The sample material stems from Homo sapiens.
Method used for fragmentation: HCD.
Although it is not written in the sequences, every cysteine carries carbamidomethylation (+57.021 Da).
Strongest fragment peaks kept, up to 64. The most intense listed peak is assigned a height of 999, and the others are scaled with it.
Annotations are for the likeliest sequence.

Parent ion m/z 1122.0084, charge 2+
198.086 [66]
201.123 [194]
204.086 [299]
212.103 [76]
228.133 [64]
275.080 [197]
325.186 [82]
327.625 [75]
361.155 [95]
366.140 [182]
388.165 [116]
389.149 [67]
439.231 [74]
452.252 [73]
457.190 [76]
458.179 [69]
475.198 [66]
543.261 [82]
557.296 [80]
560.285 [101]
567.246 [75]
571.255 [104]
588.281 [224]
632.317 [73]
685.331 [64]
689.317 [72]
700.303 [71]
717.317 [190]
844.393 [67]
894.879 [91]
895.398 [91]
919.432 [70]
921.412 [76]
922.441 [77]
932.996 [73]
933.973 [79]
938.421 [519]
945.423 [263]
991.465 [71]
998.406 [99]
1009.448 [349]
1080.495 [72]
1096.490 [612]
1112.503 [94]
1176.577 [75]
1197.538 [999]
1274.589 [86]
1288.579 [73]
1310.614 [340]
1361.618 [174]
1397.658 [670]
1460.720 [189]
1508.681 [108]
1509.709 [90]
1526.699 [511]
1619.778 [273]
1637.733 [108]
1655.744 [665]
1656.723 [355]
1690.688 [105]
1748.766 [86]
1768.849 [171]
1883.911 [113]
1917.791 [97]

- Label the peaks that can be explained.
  [(938.421, "y8"), (1009.448, "y9"), (1096.490, "y10"), (1197.538, "y11"), (1310.614, "y12"), (1397.658, "y13"), (1526.699, "y14"), (1655.744, "y15"), (1768.849, "y16"), (201.123, "b2"), (361.155, "b3"), (475.198, "b4"), (588.281, "b5"), (717.317, "b6"), (1748.766, "b16"), (1508.681, "y14-H2O"), (1637.733, "y15-H2O"), (457.190, "b4-H2O"), (571.255, "b5-NH3"), (700.303, "b6-NH3"), (1288.579, "b12-NH3"), (922.441, "b17-H2O^2+"), (560.285, "a5"), (228.133, "internal NL"), (275.080, "internal CN"), (388.165, "internal LCN")]

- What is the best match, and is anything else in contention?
  SLCNLEESITSAGRDDLESF, 0.99

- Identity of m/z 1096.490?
  The annotation at m/z 1096.490 is y10, which stands for the last 10 residues (SAGRDDLESF), charge 1+.

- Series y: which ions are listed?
  y8, y9, y10, y11, y12, y13, y14, y15 and y16.

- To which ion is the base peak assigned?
  The annotation at m/z 1197.538 is y11, which stands for the last 11 residues (TSAGRDDLESF), charge 1+.

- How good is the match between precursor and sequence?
  Since the calculated m/z is 1122.0103, the error works out to -1.7 ppm.